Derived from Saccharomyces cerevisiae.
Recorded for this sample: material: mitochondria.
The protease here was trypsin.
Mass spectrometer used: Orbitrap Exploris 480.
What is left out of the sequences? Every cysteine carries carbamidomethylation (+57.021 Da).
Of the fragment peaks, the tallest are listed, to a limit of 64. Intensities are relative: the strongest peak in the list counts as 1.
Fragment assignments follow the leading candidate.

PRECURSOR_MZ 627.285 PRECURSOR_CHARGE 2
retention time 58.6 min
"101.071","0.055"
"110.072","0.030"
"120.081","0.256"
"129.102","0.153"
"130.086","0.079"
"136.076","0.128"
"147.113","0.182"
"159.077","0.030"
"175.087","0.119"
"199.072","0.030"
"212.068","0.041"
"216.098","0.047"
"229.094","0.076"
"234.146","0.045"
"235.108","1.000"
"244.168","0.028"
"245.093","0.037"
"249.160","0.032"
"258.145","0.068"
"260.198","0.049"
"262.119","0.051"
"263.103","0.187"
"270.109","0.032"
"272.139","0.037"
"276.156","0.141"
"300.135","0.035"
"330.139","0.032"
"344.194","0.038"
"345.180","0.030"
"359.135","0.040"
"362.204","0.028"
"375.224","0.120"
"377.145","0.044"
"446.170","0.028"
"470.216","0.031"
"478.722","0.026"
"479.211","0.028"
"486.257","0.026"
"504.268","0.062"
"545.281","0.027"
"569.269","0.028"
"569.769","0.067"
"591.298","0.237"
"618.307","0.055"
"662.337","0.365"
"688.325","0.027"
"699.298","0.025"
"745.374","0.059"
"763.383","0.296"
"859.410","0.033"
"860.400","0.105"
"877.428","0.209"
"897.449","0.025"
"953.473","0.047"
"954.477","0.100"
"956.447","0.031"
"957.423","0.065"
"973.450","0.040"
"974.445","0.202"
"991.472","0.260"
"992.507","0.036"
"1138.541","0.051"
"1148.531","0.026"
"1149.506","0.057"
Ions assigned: y1 +K 147.113, y2 +E 276.156, y3 +V 375.224, y4 +E 504.268, y5 +S 591.298, y6 +A 662.337, y7 +T 763.383, y8 +N 877.428, y9 +N 991.472, y10 +F 1138.541, y10^2+ 569.769, b2 +DF 263.103, b3 +N 377.145, y1-H2O 129.102, y1-NH3 130.086, y2-H2O 258.145, y4-H2O 486.257, y7-H2O 745.374, y8-H2O 859.410, y8-NH3 860.400, y9-H2O 973.450, y9-NH3 974.445, b2-H2O 245.093, b3-H2O 359.135, a2 235.108, int AS 159.077, int NT 216.098, int NN 229.094, int FN 262.119, int NNT 330.139, immonium F 120.081
Matches:
1. DFNNTASEVEK (confident, 99%)
Protein: Cardiolipin-specific deacylase 1, mitochondrial (CLD1, P53264); Organism: Saccharomyces cerevisiae